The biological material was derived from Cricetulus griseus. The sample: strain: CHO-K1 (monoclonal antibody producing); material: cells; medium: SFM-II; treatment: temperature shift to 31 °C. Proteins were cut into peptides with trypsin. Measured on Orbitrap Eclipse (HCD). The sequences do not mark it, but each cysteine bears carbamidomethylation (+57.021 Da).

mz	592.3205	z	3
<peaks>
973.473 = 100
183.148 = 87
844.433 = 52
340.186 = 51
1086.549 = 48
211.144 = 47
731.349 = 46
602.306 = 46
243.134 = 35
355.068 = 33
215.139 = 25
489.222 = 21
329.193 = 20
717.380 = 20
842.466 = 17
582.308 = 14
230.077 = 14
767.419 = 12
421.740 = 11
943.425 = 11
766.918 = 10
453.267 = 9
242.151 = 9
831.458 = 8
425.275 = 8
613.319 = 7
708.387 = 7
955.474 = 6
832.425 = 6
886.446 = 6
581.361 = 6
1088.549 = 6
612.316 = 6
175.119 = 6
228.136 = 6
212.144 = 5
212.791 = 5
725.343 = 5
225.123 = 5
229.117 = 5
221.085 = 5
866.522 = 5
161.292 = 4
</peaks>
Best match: IEVPLHSLMEQTHLK
Estimated confidence: 0.85
Competing matches: none
Precursor error: -2.9 ppm; Bonds covered: 5 of 14; Neutral mass: 1773.940 Da; Residues whose order the peaks leave open: I1-E2, P4-L5, S7-L8, M9-K15
Peak identities:
215.139  a2
225.123  b2-H2O
243.134  b2
612.316  y10^2
708.387  y12-H2O^2
717.380  y12^2
766.918  y13^2
767.419  y13^2 13C
886.446  y7
1086.549  y9
Probably mixed in: PLELELCPGR (2+, m/z 592.31): y1 175.119, b2 211.144, y3 329.193, b3 340.186, y4 489.222, y5 602.306, y6 731.349, y7 844.433, y8 973.473